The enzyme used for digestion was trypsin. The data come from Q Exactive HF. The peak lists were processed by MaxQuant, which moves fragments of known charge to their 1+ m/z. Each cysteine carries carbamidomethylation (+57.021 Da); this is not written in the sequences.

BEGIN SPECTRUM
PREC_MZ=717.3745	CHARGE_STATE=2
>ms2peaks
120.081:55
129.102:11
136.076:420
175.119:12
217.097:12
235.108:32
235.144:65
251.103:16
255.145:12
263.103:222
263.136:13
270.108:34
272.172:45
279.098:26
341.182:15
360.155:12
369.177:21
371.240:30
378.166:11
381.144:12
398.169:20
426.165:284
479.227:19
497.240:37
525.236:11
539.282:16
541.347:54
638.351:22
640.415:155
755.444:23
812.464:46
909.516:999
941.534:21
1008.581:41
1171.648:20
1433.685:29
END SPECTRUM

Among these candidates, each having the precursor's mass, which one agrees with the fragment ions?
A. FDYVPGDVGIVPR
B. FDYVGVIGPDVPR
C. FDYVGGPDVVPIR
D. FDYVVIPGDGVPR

Selected: A, FDYVPGDVGIVPR.

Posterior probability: 99%
Fragment annotation:
120.081  F immonium
136.076  Y immonium
175.119  y1
235.108  a2
251.103  int. DY-CO
255.145  y2-NH3
263.103  b2
270.108  int. PGD
272.172  y2
279.098  int. DY
369.177  int. VPGD
371.240  y3
378.166  int. DYV
398.169  a3
426.165  b3
497.240  a4
525.236  b4
539.282  int. PGDVGI
541.347  y5
640.415  y6
755.444  y7
812.464  y8
909.516  y9
1008.581  y10
1171.648  y11